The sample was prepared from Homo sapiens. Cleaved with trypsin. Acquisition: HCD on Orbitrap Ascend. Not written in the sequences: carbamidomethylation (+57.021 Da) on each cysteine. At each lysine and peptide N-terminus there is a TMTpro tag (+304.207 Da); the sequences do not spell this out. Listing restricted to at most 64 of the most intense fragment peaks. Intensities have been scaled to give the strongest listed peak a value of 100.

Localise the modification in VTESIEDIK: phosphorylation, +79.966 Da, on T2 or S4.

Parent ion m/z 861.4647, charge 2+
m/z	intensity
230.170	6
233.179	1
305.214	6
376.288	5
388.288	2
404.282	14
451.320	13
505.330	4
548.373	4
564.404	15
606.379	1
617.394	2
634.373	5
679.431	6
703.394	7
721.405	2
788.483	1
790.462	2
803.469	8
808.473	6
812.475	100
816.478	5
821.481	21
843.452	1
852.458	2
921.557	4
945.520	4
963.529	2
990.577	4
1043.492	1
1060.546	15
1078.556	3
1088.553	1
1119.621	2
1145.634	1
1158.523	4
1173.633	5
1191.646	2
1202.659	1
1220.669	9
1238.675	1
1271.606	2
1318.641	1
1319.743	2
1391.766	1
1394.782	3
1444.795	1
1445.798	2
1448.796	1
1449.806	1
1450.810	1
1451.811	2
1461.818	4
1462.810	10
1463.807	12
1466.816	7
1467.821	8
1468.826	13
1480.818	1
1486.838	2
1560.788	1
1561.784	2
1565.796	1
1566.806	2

The site turns out to be S4: VTES[+79.9663]IEDIK. S4 fits b2 at 505.330, b3 at 634.373 and y6 at 1088.553; the alternative, T2, fails to.

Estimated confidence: 99%
Peaks accounted for:
812.48,parent-H3PO4^2
564.40,y2
1060.55,b7-H3PO4
404.28,b1
451.32,y1
1220.67,y8-H3PO4
703.39,b4-H3PO4
305.21,intact tag
679.43,y3
808.47,y4
634.37,b3
816.48,b5-H3PO4
1173.63,b8-H3PO4
376.29,a1
990.58,y6-H3PO4
1158.52,b7
921.56,y5
505.33,b2
945.52,b6-H3PO4
790.46,y4-H2O
852.46,parent-H2O^2
1119.62,y7-H3PO4
1271.61,b8
1043.49,b6
606.38,a3
1318.64,y8
1088.55,y6